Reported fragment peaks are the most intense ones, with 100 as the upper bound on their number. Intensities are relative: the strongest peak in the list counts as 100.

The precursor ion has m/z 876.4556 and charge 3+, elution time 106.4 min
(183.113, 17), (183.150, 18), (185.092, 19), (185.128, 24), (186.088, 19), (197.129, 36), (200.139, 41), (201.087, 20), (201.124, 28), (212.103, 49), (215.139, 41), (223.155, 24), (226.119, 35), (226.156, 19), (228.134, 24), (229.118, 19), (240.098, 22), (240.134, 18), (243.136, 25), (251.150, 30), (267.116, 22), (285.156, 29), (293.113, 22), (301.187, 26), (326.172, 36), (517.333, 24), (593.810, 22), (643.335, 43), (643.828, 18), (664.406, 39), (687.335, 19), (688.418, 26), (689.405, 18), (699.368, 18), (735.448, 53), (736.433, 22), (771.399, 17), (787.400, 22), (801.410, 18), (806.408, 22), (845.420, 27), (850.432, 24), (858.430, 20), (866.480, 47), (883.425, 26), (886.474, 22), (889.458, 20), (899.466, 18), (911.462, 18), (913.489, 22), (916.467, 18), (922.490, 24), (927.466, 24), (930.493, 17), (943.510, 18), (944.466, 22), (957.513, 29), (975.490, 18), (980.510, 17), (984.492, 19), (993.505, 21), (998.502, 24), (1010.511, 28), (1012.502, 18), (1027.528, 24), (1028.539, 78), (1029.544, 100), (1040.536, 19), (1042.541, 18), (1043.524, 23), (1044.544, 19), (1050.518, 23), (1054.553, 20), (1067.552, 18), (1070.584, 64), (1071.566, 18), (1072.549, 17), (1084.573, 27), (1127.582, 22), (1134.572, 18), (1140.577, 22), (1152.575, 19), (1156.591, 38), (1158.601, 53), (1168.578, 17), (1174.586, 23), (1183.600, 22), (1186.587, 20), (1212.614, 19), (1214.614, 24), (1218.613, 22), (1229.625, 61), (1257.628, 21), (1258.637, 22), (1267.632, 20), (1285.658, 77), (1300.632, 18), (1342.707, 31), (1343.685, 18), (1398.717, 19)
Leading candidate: ELVTNRTVDWALAEYMAFGSLLK, probability 98%
Modifications: none
Chemical formula: C120H187N29O35S
Mass error: -0.6 ppm
Explained intensity: 33%
From protein: 2-oxoglutarate dehydrogenase complex component E1 (Ogdh, Q60597)
Residues: 644-666
Protein's organism: Mus musculus
Precursor neutral mass: 2626.345 Da
Order not shown by the fragments: E1-L2, V3-D9, G19-K23
Peak annotations: 517.333: y5; 664.406: y6; 735.448: y7; 866.480: y8; 1029.544: y9; 1158.601: y10; 1229.625: y11; 1342.707: y12; 243.136: b2; 1028.539: b9; 1214.614: b10; 1285.658: b11; 643.335: b11²⁺; 1398.717: b12; 1012.502: y9-NH3; 1140.577: y10-H2O; 1212.614: y11-NH3; 1027.528: y18-NH3²⁺; 1134.572: y20-H2O²⁺; 1010.511: b9-H2O; 1267.632: b11-H2O; 215.139: a2

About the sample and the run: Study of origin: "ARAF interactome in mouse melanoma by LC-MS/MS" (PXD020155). The sample was prepared from Mus musculus. Sample conditions: strain: NRAS-mutated mouse melanoma cells; material: cultured melanoma cells; medium: HAM F-12 with 10% fetal bovine serum; extract: anti-ARAF immunoprecipitation, on-bead tryptic digest. Enzymatic digestion was performed using trypsin. Acquisition: HCD on Q Exactive HF-X.